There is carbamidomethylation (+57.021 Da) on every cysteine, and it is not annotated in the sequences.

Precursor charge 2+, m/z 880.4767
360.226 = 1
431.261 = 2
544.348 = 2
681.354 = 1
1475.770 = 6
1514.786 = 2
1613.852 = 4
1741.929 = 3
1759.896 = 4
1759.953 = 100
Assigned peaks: y3 360.23 | y4 431.26 | y5 544.35 | y13 1475.77 | b14 1514.79 | b15 1613.85 | y12-NH3++ 681.35 | precursor 1759.95
Possible peptides: {"GVKPAMDRDFVIANVK": 0.90}
Formula: C78H130N22O22S; Intensity explained: 95%; Backbone bonds with an ion: 6 of 15; Taxon: Caulobacter vibrioides; Observed mass: 1758.939 Da

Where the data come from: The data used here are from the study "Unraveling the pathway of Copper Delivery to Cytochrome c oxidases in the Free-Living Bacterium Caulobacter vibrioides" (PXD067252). Source organism: Caulobacter vibrioides NA1000. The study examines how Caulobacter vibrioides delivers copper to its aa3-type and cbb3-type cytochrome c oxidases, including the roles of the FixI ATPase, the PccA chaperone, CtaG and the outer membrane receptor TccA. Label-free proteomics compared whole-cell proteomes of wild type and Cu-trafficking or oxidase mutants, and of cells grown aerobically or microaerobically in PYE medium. Conditions of this sample: strain: NA1000; material: whole cells. Peptides were generated by digestion with trypsin. Acquired on timsTOF Pro.